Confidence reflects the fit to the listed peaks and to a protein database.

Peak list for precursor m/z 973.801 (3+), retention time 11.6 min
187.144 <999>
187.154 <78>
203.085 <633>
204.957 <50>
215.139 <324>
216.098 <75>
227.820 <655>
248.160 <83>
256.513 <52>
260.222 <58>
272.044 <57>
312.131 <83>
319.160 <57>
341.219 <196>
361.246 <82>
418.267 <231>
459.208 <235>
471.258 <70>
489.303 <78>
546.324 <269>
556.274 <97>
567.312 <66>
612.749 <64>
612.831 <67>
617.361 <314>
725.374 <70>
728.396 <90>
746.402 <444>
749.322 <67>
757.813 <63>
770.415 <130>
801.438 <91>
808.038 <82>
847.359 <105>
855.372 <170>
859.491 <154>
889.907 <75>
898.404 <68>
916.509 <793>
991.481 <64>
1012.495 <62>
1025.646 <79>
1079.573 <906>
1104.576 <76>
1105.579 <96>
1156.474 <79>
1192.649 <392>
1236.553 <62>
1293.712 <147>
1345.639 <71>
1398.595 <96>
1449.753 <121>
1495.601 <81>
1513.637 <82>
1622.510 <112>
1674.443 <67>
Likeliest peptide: TIEDLKTM[+15.9949]GDDYNNTLYGIEAGAGLTK
Estimated confidence: 99%
Other candidates: none found
Modified residues: oxidation on M8
Chemical formula: C125H199N31O47S
Theoretical neutral mass: 2918.3855 Da
Intensity explained: 60%
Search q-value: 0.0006
Observed mass: 2918.381 Da
Peak identities:
187.144 <999> a2
187.154 <78> ?
203.085 <633> ?
204.957 <50> ?
215.139 <324> b2
216.098 <75> internal-NT
227.820 <655> ?
248.160 <83> y2
256.513 <52> ?
260.222 <58> ?
272.044 <57> ?
312.131 <83> ?
319.160 <57> ?
341.219 <196> ?
361.246 <82> y3
418.267 <231> y4
459.208 <235> b4
471.258 <70> ?
489.303 <78> y5
546.324 <269> y6
556.274 <97> ?
567.312 <66> ?
612.749 <64> ?
612.831 <67> ?
617.361 <314> y7
725.374 <70> ?
728.396 <90> y8-H2O
746.402 <444> y8
749.322 <67> ?
757.813 <63> ?
770.415 <130> ?
801.438 <91> b7
808.038 <82> ?
847.359 <105> ?
855.372 <170> b15-H2O++
859.491 <154> y9
889.907 <75> ?
898.404 <68> ?
916.509 <793> y10
991.481 <64> ?
1012.495 <62> ?
1025.646 <79> ?
1079.573 <906> y11
1104.576 <76> ?
1105.579 <96> ?
1156.474 <79> ?
1192.649 <392> y12
1236.553 <62> ?
1293.712 <147> y13
1345.639 <71> ?
1398.595 <96> b12
1449.753 <121> ?
1495.601 <81> ?
1513.637 <82> ?
1622.510 <112> ?
1674.443 <67> ?

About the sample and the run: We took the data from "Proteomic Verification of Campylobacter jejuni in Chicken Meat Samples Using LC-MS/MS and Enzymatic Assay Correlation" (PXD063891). Colonies lysed in urea or SDS loading buffer with heat, short SDS-PAGE stacking into one band, in-gel trypsin digestion, desalting; nanoLC C18 20-min gradient, Orbitrap Exploris 240 positive mode DDA. The digesting enzyme was trypsin. Instrument = Orbitrap Exploris 240.